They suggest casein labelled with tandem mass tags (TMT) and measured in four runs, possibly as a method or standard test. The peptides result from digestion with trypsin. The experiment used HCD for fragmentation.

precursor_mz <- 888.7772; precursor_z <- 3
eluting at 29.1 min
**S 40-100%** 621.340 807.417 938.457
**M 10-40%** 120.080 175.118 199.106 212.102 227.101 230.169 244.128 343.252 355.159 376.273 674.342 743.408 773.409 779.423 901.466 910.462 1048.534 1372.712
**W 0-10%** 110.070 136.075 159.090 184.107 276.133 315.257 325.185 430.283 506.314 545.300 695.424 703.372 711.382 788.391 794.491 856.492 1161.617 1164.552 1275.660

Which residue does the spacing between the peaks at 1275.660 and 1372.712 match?
The gap comes to 97.052. The residue that fits is proline (P), residue mass 97.053.

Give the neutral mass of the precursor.
2663.310 Da, found by subtracting 1.00728 from the m/z and multiplying the difference by 3.

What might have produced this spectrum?
1) (tmt)-IYDWMPEQPNIFQVEQLER 99%

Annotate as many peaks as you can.
mz,ion
120.080,Imm-F
136.075,Imm-Y
159.090,Imm-W
175.118,y1
184.107,int. PN-CO
199.106,int. PE-CO
212.102,int. PN
227.101,int. PE
230.169,whole tag
276.133,int. FQ
315.257,a1
325.185,int. PNI
343.252,b1
355.159,int. PEQ
506.314,b2
545.300,y4
621.340,b3
674.342,y5
773.409,y6
779.423,a4
807.417,b4
901.466,y7
910.462,a5
938.457,b5
1048.534,y8
1161.617,y9
1164.552,b7
1275.660,y10
1372.712,y11